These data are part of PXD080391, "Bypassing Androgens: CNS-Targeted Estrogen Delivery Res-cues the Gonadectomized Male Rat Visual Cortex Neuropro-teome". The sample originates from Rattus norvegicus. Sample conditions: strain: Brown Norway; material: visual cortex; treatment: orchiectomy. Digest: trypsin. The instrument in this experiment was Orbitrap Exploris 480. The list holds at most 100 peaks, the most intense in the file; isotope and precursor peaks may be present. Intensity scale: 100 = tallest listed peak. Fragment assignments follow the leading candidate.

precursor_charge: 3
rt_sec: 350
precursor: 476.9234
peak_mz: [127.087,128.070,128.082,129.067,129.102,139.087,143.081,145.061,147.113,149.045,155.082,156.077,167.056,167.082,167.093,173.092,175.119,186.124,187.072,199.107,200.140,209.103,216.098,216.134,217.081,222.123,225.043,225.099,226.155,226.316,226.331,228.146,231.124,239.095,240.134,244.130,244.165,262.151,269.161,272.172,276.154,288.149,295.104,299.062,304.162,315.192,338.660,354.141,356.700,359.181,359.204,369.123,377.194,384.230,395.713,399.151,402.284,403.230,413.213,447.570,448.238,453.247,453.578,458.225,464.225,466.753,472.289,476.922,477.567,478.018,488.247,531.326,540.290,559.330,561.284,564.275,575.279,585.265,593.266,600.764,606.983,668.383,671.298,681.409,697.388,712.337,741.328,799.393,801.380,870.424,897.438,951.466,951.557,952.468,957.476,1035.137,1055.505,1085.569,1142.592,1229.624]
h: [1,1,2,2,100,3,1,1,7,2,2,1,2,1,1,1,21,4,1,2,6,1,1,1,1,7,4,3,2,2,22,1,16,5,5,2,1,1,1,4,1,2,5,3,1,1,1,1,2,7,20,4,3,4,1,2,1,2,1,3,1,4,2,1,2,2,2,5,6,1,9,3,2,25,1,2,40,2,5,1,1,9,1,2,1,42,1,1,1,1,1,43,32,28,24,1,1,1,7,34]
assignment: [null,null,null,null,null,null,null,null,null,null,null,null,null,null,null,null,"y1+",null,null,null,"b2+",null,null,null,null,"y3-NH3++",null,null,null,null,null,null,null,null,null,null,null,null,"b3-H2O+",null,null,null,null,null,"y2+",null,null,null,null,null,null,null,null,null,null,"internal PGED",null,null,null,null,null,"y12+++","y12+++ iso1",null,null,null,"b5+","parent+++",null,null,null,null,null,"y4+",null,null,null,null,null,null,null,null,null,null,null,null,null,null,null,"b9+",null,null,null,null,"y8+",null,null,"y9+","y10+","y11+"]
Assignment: AKSGKPGEDVRER (prob. 98%)
PTMs: none
Calculated monoisotopic mass: 1427.7481 Da
Precursor mass error: +0.2 ppm
Explained intensity: 22%
Backbone bonds with an ion: 8 of 12
Protein: Succinyl-CoA:3-ketoacid coenzyme A transferase 1, mitochondrial (Oxct1, B2GV06)
Species: Rattus norvegicus
Measured neutral mass: 1427.748 Da